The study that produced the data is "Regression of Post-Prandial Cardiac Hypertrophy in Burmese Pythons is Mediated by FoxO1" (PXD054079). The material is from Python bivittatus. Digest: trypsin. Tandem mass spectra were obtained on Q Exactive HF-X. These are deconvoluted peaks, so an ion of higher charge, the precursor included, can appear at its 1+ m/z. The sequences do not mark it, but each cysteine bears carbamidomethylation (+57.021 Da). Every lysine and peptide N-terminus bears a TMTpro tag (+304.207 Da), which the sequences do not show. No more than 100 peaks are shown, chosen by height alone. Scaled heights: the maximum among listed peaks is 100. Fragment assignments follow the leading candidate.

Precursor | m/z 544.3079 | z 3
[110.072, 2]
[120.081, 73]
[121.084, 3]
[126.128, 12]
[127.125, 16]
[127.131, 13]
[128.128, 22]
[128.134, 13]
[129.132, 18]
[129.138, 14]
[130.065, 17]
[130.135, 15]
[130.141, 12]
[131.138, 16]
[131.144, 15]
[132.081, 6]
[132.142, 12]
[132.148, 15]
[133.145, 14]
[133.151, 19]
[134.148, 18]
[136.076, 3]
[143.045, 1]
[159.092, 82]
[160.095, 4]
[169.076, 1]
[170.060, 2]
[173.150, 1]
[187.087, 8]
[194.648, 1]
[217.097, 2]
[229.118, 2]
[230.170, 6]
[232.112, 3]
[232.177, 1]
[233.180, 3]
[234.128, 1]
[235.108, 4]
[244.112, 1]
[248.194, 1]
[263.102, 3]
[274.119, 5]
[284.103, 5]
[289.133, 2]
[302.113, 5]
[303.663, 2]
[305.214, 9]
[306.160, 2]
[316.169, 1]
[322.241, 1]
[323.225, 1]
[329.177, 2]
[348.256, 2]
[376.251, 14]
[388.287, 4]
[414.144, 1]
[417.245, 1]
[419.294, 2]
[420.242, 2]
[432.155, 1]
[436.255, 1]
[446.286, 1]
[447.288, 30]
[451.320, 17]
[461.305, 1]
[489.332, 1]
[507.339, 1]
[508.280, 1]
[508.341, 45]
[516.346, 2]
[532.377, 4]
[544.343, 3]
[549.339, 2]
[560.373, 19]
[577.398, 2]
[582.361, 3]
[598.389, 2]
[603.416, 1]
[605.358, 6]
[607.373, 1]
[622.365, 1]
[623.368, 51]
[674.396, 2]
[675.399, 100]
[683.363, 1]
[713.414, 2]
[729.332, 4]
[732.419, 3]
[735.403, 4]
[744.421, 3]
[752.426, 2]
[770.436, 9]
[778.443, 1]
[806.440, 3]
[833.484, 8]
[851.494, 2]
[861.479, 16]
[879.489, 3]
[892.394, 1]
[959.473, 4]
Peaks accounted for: 451.32 = y1 | 508.34 = y2 | 623.37 = y3 | 770.44 = y4 | 376.25 = b1 | 447.29 = b2 | 560.37 = b3 | 675.40 = b4 | 861.48 = b5 | 605.36 = y3-H2O | 752.43 = y4-H2O | 348.26 = a1 | 419.29 = a2 | 532.38 = a3 | 833.48 = a5 | 229.12 = ID internal | 235.11 = FD-CO internal | 263.10 = FD internal | 274.12 = DW-CO internal | 302.11 = DW internal | 120.08 = imm. F | 159.09 = imm. W | 305.21 = tag ion | 126.13 = reporter | 127.13 = reporter | 127.13 = reporter | 128.13 = reporter | 128.13 = reporter | 129.13 = reporter | 129.14 = reporter | 130.14 = reporter | 130.14 = reporter | 131.14 = reporter | 131.14 = reporter | 132.14 = reporter | 132.15 = reporter | 133.15 = reporter | 133.15 = reporter | 134.15 = reporter | 121.08 = imm. F isotope | 160.10 = imm. W isotope
Sequence: AAIDWFDGK
Probability correct: 99%
Modifications: only the fixed ones; Calculated mass: 1629.9012 Da; Error: +0.4 ppm; Bond coverage: 8 of 8; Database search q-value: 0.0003; Neutral mass: 1629.902 Da; Stretches of unproven order: none